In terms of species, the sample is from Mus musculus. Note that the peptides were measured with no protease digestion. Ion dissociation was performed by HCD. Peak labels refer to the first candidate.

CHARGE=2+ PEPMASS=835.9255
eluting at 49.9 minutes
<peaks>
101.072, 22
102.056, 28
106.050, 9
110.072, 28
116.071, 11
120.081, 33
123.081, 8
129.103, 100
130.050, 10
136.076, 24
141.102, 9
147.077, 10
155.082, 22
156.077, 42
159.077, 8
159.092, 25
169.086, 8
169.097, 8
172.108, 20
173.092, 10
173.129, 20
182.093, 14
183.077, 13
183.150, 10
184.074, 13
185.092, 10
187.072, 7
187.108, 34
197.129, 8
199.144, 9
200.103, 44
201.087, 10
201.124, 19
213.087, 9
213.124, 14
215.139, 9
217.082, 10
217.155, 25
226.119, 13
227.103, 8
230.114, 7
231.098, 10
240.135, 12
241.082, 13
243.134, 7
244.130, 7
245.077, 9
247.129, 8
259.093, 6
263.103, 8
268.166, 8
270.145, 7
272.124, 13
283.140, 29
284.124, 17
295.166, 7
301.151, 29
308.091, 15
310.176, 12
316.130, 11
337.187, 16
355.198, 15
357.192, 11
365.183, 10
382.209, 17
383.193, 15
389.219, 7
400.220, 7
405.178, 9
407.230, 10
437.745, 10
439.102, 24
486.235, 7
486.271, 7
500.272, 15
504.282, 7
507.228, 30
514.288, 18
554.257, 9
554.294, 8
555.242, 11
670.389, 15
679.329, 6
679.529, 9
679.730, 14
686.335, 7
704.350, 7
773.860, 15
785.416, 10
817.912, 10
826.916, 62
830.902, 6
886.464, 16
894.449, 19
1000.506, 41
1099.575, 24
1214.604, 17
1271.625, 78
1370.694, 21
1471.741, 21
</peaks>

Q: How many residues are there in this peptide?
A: The peptide is 16 residues long.

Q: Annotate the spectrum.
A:
m/z 101.072: a1
m/z 172.108: a2
m/z 182.093: b2-H2O
m/z 183.077: b2-NH3
m/z 200.103: b2
m/z 247.129: y2
m/z 268.166: int. PGL
m/z 272.124: int. VGD
m/z 283.140: b3-H2O
m/z 284.124: b3-NH3
m/z 301.151: b3
m/z 382.209: b4-H2O
m/z 383.193: b4-NH3
m/z 400.220: b4
m/z 514.288: y5
m/z 554.257: b6-H2O
m/z 555.242: b6-NH3
m/z 670.389: y6
m/z 704.350: b14-NH3 2+
m/z 785.416: y7
m/z 826.916: precursor-H2O 2+
m/z 886.464: y8
m/z 1000.506: y9
m/z 1099.575: y10
m/z 1214.604: y11
m/z 1271.625: y12
m/z 1370.694: y13
m/z 1471.741: y14

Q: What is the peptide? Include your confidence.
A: QATVGDVNTDRPGLLD - high